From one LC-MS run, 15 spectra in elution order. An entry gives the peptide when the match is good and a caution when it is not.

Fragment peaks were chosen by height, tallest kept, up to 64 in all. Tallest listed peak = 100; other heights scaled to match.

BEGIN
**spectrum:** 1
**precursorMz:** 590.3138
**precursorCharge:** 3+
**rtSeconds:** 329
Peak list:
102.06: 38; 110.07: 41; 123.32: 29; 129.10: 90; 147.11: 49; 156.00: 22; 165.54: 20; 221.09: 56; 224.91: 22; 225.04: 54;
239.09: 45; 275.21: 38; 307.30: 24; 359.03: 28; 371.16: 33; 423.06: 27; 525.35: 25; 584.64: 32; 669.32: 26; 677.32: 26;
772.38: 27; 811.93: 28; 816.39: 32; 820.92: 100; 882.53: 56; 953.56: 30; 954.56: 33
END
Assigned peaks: 147.11: y1, 275.21: y2, 525.35: y4, 882.53: y7, 953.56: y8, 772.38: y14²⁺, 820.92: y15²⁺, 816.39: b8, 811.93: b15²⁺, 129.10: y1-H2O, 669.32: b7-H2O, 584.64: prec-NH3³⁺, 371.16: int PSAD, 102.06: immonium E, 110.07: immonium H, 954.56: y8 iso1
Rank 1: KPSADSTEATQQHLKK
Estimated confidence: 90%
Not ruled out: none

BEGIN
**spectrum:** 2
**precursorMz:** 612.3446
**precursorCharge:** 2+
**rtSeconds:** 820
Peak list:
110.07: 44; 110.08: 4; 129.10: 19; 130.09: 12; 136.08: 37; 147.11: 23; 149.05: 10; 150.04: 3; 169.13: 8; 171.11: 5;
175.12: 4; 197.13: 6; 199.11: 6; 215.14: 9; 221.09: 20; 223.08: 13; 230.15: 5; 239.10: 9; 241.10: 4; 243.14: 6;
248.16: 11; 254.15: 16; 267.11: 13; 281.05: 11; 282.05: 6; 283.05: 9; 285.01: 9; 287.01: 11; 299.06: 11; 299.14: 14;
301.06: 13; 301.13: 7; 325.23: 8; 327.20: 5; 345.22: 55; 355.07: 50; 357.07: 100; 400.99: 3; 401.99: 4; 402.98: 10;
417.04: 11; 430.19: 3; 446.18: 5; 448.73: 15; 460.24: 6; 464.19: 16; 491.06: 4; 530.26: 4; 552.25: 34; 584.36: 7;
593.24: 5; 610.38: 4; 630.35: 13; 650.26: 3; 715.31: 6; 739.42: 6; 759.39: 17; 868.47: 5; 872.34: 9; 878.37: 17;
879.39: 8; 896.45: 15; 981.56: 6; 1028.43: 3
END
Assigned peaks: 175.12: y1, 610.38: y5, 739.42: y6, 868.47: y7, 981.56: y8, 243.14: b2, 215.14: a2, 110.07: immonium H
Rank 1: EILEEGLHKR
Estimated confidence: 90%
Not ruled out: none

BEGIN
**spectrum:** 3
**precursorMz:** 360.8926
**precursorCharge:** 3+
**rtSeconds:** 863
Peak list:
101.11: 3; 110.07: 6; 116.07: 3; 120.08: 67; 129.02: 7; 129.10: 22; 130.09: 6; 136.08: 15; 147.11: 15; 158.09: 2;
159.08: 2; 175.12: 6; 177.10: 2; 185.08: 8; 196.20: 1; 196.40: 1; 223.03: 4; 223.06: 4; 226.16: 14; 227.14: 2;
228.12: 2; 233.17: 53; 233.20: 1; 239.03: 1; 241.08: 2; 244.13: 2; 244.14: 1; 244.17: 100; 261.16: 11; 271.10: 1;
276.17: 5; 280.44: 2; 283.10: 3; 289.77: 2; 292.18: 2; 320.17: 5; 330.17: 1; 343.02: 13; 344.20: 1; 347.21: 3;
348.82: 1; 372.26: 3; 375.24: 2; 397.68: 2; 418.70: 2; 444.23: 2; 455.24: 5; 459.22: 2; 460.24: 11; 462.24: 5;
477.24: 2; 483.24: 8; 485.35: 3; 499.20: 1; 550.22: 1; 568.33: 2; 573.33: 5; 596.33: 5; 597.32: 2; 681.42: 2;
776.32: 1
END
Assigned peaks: 147.11: y1, 244.17: y2, 372.26: y3, 485.35: y4, 320.17: b2, 483.24: b3, 596.33: b4, 129.10: y1-H2O, 130.09: y1-NH3, 226.16: y2-H2O, 227.14: y2-NH3, 292.18: a2, 455.24: a3, 568.33: a4, 101.11: immonium K, 136.08: immonium Y
Rank 1: RYYLIKPK
Estimated confidence: 99%
Not ruled out: none

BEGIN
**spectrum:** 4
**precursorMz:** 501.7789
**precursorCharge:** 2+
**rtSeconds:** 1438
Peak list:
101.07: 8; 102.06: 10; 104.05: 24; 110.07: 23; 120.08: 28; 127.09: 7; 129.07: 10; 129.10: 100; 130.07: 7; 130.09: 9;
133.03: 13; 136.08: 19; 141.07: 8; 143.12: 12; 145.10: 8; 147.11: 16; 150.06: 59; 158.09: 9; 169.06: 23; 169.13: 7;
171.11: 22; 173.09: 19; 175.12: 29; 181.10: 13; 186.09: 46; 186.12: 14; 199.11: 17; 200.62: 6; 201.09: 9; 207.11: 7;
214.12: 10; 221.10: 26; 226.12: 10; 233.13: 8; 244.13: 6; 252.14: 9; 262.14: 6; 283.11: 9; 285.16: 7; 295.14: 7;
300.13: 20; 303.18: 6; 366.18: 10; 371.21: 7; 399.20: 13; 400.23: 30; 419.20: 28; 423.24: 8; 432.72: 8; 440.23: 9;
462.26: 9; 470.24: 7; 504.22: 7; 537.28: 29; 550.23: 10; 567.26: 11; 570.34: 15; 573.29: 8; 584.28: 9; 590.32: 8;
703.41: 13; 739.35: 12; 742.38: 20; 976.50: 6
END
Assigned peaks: 147.11: y1, 262.14: y2, 462.26: y4, 590.32: y5, 703.41: y6, 201.09: b2, 129.10: y1-H2O, 130.09: y1-NH3, 244.13: y2-H2O, 573.29: y5-NH3, 102.06: a1, 173.09: a2, 101.07: immonium Q
Rank 1: EAVIQSIDK
Estimated confidence: 90%
Not ruled out: none

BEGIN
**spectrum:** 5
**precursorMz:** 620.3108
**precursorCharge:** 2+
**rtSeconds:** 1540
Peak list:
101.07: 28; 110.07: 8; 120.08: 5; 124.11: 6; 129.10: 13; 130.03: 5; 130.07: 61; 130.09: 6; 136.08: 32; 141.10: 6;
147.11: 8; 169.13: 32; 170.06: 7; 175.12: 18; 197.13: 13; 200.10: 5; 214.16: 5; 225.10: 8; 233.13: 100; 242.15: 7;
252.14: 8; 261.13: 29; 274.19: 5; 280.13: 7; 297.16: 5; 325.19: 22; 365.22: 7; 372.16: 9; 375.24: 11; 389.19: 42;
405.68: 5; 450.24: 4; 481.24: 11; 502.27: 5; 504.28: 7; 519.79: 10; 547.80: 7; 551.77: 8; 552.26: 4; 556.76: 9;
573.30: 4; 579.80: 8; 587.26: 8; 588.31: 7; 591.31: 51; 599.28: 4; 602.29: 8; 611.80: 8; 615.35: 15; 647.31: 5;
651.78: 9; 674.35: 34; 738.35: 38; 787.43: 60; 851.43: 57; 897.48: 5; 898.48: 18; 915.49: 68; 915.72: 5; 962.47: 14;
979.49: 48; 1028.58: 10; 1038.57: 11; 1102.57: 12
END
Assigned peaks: 175.12: y1, 274.19: y2, 375.24: y3, 504.28: y4, 591.31: y5, 738.35: y6, 851.43: y7, 979.49: y8, 261.13: b2, 389.19: b3, 502.27: b4, 573.30: y5-H2O, 674.35: y6-CH4SO, 787.43: y7-CH4SO, 915.49: y8-CH4SO, 962.47: y8-NH3, 481.24: y8-H2O²⁺, 1028.58: y9-CH4SO, 197.13: b2-CH4SO, 325.19: b3-CH4SO, 372.16: b3-NH3, 233.13: a2, 588.31: prec-CH4SO²⁺, 611.80: prec-NH3²⁺, 214.16: int LQ-CO, 242.15: int LQ, 101.07: immonium Q
Rank 1: M(+15.99)LQLM(+15.99)SETVR
Estimated confidence: 99%
Not ruled out: none

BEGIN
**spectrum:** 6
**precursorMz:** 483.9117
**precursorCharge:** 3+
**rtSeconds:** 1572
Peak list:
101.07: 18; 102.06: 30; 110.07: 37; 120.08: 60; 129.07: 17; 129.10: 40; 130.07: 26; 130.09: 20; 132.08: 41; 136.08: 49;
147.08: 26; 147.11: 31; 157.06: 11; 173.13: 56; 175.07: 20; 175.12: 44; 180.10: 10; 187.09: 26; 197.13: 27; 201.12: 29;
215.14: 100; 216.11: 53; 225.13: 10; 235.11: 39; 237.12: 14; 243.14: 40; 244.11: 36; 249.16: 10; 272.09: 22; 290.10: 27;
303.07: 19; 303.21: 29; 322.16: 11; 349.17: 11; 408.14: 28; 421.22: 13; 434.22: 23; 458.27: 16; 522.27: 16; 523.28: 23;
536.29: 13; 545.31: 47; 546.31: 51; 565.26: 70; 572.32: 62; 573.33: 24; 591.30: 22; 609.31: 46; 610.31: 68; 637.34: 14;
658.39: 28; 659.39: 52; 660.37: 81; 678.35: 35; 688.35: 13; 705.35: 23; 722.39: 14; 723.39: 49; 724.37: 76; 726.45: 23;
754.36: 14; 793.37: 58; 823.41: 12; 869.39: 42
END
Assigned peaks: 175.12: y1, 303.21: y2, 572.32: y5, 197.13: b2-CH4SO, 102.06: immonium E, 120.08: immonium F
Rank 1: IM(+15.99)FENNIPGDKR
Estimated confidence: 90%
Not ruled out: none
Likely also present: SSDIMQMR [z=2] - 175.07: b2, 290.10: b3, 434.22: y3, 565.26: y4, 793.37: y6

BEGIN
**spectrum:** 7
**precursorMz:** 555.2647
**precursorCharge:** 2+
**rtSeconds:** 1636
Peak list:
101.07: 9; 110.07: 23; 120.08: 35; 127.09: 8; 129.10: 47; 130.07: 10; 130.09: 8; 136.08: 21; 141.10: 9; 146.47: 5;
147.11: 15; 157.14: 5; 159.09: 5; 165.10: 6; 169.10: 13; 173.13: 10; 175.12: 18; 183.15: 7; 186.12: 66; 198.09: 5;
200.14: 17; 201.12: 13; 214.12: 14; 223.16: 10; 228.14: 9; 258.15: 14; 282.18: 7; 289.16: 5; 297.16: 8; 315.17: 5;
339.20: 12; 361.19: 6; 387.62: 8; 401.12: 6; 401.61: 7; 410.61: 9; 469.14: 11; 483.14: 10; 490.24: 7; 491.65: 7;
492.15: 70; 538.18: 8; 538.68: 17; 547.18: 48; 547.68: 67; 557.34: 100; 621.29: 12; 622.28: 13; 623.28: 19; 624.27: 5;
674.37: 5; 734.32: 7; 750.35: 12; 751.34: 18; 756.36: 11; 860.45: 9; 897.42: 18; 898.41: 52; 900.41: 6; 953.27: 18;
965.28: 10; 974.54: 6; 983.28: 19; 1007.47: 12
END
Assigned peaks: 175.12: y1, 289.16: y2, 490.24: y4, 621.29: y5, 214.12: b2, 361.19: b3, 734.32: b6, 186.12: a2, 101.07: immonium Q, 120.08: immonium F
Rank 1: NVFQMNSNR
Estimated confidence: 99%
Not ruled out: none

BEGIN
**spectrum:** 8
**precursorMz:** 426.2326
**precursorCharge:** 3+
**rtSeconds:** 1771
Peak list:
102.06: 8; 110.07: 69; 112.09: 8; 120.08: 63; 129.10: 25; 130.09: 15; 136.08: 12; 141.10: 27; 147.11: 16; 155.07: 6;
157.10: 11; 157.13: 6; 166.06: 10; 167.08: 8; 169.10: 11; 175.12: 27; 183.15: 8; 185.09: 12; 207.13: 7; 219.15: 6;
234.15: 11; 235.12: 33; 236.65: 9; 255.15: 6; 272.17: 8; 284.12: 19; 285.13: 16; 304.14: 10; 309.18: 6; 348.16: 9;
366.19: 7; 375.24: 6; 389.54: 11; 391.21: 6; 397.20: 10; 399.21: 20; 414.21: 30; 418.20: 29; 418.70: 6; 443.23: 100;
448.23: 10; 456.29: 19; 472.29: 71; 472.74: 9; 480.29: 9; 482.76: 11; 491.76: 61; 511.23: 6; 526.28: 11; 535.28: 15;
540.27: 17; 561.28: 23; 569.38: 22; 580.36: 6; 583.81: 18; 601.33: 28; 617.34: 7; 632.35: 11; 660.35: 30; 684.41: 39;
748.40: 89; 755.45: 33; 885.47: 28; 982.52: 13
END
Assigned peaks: 147.11: y1, 234.15: y2, 480.29: y4, 617.34: y5, 309.18: y5²⁺, 414.21: b4, 561.28: b5, 660.35: b6, 399.21: b7²⁺, 472.74: b8²⁺, 129.10: y1-H2O, 130.09: y1-NH3, 110.07: immonium H, 112.09: immonium R-NH3, 120.08: immonium F
Rank 1: RAADFVHFVSK
Estimated confidence: 99%
Not ruled out: none

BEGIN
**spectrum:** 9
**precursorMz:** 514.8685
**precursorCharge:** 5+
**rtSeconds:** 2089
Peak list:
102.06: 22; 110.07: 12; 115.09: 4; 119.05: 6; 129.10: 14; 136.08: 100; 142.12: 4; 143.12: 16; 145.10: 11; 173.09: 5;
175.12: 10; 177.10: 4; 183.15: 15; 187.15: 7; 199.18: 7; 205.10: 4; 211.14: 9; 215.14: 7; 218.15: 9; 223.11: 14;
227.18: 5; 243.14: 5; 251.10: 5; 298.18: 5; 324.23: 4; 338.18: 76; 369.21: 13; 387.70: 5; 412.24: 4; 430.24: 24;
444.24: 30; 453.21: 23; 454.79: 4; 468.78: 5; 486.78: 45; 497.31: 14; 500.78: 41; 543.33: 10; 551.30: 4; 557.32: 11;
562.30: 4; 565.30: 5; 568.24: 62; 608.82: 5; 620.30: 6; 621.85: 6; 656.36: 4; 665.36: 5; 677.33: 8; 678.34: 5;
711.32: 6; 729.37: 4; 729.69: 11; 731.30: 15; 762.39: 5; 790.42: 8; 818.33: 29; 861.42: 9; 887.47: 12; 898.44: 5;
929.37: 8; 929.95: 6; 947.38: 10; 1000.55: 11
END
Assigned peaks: 898.44: y7, 861.42: y15²⁺, 929.95: y16²⁺, 620.30: y16³⁺, 729.37: y19³⁺, 762.39: y20³⁺, 215.14: b2, 129.10: y1-H2O, 187.15: a2, 102.06: immonium E, 110.07: immonium H
Rank 1: LTAVDLVHSQTGAEHLHIDRDDK
Estimated confidence: 90%
Not ruled out: none
Likely also present: KGTM(+15.99)KDPIIIESYDDYR [z=4] - 175.12: y1, 338.18: y2, 453.21: y3, 562.30: b5, 568.24: y4, 818.33: y6, 887.47: b8, 947.38: y7, 1000.55: b9

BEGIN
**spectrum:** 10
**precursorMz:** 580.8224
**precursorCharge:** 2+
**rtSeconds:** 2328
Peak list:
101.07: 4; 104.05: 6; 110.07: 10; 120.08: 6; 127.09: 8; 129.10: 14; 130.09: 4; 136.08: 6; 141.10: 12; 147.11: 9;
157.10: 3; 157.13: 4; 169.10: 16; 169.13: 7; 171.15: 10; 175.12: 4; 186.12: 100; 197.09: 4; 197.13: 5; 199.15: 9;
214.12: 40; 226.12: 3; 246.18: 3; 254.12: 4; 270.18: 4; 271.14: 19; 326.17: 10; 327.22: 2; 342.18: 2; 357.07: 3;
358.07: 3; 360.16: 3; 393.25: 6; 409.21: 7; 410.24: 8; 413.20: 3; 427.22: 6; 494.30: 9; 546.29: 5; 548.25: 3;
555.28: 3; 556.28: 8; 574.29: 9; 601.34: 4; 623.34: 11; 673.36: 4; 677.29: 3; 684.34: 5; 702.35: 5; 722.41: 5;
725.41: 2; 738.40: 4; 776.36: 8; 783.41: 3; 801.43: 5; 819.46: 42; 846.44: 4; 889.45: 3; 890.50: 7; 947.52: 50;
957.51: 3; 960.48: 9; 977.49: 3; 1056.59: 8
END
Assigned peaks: 147.11: y1, 246.18: y2, 393.25: y3, 494.30: y4, 623.34: y5, 722.41: y6, 819.46: y7, 410.24: y7²⁺, 890.50: y8, 947.52: y9, 214.12: b2, 271.14: b3, 342.18: b4, 129.10: y1-H2O, 130.09: y1-NH3, 197.09: b2-NH3, 254.12: b3-NH3, 186.12: a2, 141.10: int AP-CO, 157.10: int VG, 169.10: int AP, 169.13: int PV-CO, 197.13: int PV, 226.12: int GAP, 326.17: int PVE, 427.22: int PVET, 574.29: int PVETF, 673.36: int PVETFV, 120.08: immonium F
Rank 1: NVGAPVETFVK
Estimated confidence: 99%
Not ruled out: none

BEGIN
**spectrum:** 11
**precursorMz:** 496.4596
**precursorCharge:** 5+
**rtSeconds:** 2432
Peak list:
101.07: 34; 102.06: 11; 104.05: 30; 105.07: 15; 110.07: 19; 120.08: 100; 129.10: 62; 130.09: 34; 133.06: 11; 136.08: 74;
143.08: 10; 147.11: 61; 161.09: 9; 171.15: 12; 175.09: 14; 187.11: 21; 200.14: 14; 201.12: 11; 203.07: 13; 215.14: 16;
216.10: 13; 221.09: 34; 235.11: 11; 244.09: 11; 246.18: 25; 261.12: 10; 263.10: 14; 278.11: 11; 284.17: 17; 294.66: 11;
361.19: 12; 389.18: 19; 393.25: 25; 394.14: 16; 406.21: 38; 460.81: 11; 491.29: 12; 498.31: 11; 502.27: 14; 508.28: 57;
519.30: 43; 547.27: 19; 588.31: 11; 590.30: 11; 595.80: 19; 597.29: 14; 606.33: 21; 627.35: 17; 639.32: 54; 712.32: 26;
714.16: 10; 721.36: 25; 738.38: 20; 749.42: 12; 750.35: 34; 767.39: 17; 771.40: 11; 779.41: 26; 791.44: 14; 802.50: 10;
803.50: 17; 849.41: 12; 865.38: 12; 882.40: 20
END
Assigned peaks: 147.11: y1, 284.17: y2, 498.31: y4, 627.35: y5, 129.10: y1-H2O, 130.09: y1-NH3, 590.30: b5-H2O, 547.27: b9-H2O²⁺, 595.80: b10-H2O²⁺, 102.06: a1, 201.12: a2, 101.07: immonium Q, 104.05: immonium M, 110.07: immonium H
Rank 1: EVHLELM(+15.99)KDPISQDSLETIHK
Estimated confidence: 60%
Not ruled out: anything else, 40%

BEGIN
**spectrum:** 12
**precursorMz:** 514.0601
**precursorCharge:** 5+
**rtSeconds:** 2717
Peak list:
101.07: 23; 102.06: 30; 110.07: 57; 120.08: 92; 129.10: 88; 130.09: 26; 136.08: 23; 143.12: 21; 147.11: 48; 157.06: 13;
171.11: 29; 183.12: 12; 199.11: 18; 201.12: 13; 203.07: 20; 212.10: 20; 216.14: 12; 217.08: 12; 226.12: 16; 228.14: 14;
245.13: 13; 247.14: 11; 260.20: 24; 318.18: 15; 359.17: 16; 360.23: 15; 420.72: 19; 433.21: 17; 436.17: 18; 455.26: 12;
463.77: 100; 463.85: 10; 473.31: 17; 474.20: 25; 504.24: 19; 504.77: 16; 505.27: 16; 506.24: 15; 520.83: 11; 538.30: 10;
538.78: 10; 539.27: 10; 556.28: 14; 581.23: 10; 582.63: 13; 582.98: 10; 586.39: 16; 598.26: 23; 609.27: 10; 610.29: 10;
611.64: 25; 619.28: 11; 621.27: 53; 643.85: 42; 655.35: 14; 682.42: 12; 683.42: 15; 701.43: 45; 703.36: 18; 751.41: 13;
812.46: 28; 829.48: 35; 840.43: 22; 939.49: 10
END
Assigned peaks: 147.11: y1, 260.20: y2, 703.36: y6, 840.43: y7, 420.72: y7²⁺, 939.49: y8, 538.78: y9²⁺, 643.85: y11²⁺, 751.41: y13²⁺, 582.63: y15³⁺, 611.64: y16³⁺, 245.13: b2, 359.17: b3, 506.24: b4, 621.27: b5, 129.10: y1-H2O, 130.09: y1-NH3, 474.20: int PNFD, 102.06: immonium E, 110.07: immonium H, 120.08: immonium F
Rank 1: FPNFDLSDESKPLHVHAENELK
Estimated confidence: 99%
Not ruled out: none

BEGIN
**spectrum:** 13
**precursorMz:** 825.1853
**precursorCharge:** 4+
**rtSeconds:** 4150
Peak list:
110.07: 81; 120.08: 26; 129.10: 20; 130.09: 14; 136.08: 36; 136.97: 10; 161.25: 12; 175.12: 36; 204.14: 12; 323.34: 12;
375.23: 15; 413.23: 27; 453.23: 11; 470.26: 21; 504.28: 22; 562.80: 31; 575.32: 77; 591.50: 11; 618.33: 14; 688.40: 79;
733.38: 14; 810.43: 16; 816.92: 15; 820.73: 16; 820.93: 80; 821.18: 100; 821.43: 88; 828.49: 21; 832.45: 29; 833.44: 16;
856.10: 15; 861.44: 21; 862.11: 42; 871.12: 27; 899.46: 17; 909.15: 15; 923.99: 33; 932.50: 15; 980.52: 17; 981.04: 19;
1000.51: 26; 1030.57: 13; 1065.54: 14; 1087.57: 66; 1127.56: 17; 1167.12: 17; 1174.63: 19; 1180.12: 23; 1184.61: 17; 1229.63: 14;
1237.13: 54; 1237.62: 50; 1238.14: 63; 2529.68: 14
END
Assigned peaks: 175.12: y1, 375.23: y3, 504.28: y4, 575.32: y5, 688.40: y6, 413.23: y7²⁺, 470.26: y8²⁺, 562.80: y11²⁺, 1127.56: y21²⁺, 733.38: b6, 832.45: b7, 923.99: b16²⁺, 980.52: b17²⁺, 1087.57: b19²⁺, 1180.12: b22²⁺, 1237.13: b23²⁺, 820.93: prec-NH3⁴⁺, 110.07: immonium H, 136.08: immonium Y, 821.18: prec-NH3⁴⁺ iso1, 821.43: prec-NH3⁴⁺ iso2
Rank 1: RWGLGYVVLTTVDRDDLVDGGANHLAETVR
Estimated confidence: 90%
Not ruled out: none

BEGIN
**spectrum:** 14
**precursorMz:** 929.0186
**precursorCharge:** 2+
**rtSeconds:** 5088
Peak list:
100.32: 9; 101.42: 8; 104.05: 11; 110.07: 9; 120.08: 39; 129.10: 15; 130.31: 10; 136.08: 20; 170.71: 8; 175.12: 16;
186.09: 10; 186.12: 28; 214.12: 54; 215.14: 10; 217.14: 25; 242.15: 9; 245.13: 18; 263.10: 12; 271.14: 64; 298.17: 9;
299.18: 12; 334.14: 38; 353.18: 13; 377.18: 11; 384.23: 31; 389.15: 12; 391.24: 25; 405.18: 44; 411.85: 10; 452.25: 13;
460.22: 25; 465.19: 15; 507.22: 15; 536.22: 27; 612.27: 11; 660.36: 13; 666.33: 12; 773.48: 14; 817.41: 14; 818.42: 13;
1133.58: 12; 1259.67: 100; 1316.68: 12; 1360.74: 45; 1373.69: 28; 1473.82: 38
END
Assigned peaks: 175.12: y1, 660.36: y6, 1259.67: y11, 1360.74: y12, 1473.82: y13, 214.12: b2, 271.14: b3, 384.23: b4, 452.25: y8-NH3²⁺, 186.12: a2, 215.14: int IT, 120.08: immonium F
Rank 1: NVGIITPNQFIAVVSER
Estimated confidence: 90%
Not ruled out: none

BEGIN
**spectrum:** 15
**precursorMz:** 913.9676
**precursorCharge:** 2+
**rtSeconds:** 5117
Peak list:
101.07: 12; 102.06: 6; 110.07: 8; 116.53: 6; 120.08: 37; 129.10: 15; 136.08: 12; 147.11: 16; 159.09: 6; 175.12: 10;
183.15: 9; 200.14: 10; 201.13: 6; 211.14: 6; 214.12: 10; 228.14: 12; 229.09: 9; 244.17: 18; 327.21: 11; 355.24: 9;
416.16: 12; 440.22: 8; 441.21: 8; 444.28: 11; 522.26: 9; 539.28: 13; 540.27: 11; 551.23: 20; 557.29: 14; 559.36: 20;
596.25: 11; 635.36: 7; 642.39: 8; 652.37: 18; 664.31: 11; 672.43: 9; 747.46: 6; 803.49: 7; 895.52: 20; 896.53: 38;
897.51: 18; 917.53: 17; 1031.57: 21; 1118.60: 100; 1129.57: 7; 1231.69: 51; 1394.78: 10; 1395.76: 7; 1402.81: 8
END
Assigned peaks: 175.12: y1, 559.36: y5, 803.49: y7, 917.53: y8, 1031.57: y9, 1118.60: y10, 1231.69: y11, 596.25: b5, 416.16: b4-NH3, 201.13: int IS, 229.09: int NN, 120.08: immonium F, 136.08: immonium Y
Rank 1: FGNNYISNNMISALLR
Estimated confidence: 99%
Not ruled out: none

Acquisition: Sample organism: Saccharomyces cerevisiae. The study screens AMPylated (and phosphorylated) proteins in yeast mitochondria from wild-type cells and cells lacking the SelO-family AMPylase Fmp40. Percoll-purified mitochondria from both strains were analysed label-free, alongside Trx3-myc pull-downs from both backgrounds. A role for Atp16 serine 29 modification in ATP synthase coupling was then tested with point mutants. Sample details: material: mitochondria; genotype: fmp40 deletion; method: Orbitrap Exploris 480, DDA positive mode. Enzyme used for proteolysis: trypsin. Tandem mass spectra were obtained by HCD.